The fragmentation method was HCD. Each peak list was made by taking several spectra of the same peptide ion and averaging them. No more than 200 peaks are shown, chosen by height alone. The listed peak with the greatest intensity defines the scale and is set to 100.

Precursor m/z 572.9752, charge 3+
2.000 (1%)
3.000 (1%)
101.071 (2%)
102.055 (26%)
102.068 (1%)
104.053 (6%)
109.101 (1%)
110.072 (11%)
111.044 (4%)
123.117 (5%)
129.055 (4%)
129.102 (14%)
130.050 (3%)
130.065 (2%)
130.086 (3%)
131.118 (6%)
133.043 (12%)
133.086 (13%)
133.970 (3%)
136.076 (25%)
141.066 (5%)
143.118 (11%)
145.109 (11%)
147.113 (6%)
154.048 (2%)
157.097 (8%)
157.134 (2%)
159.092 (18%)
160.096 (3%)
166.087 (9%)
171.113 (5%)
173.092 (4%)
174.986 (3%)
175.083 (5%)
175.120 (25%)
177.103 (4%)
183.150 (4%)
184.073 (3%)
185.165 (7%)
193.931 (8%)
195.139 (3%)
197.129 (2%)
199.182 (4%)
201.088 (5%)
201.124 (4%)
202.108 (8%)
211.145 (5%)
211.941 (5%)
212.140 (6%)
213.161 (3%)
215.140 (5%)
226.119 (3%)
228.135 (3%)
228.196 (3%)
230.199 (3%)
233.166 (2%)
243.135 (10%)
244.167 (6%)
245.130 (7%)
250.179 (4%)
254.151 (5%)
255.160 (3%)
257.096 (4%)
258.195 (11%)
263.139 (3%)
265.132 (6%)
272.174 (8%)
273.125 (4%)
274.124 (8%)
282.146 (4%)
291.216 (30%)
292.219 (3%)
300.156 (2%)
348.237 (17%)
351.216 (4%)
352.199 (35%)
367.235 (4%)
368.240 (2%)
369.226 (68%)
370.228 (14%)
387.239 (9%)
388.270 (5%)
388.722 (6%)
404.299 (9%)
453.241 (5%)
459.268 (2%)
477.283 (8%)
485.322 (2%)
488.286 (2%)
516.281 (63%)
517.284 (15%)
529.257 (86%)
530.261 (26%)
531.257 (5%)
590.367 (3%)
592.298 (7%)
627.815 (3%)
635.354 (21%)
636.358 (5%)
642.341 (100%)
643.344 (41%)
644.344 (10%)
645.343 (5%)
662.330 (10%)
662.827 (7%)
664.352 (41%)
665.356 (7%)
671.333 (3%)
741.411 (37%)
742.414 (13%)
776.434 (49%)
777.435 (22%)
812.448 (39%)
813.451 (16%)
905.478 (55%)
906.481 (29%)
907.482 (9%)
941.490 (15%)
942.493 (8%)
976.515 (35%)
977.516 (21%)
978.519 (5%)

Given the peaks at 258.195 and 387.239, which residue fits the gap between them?
The step is 129.044; glutamate (E) has residue mass 129.043 and matches it.

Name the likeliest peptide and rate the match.
1) (itraq4)-IEEFLEAVLC(cam)PPR - 99%

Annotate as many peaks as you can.
- imm E, 102.055
- imm C(cam), 133.043
- int(AV-CO), 143.118
- intact tag, 145.109
- int(AV), 171.113
- int(EA-CO), 173.092
- y1, 175.120
- int(VL-CO), 185.165
- int(EA), 201.088
- int(VL), 213.161
- int(LE-CO), 215.140
- a1, 230.199
- int(LE), 243.135
- b1, 258.195
- y4^2, 265.132
- y2, 272.174
- int(LC(cam)), 274.124
- int(EAV-H2O), 282.146
- int(EAV), 300.156
- y3-H2O, 351.216
- y3-NH3, 352.199
- y3, 369.226
- y3 M+1, 370.228
- b2, 387.239
- a3, 488.286
- b3, 516.281
- b3 M+1, 517.284
- y4, 529.257
- y4 M+1, 530.261
- y4 M+2, 531.257
- y5, 642.341
- y5 M+1, 643.344
- y5 M+2, 644.344
- y5 M+3, 645.343
- y6, 741.411
- y6 M+1, 742.414
- b5, 776.434
- b5 M+1, 777.435
- y7, 812.448
- y7 M+1, 813.451
- b6, 905.478
- b6 M+1, 906.481
- b6 M+2, 907.482
- y8, 941.490
- y8 M+1, 942.493
- b7, 976.515
- b7 M+1, 977.516
- b7 M+2, 978.519

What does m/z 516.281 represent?
At m/z 516.281 the ion is b3, which denotes the first 3 residues (IEE), charge 1+.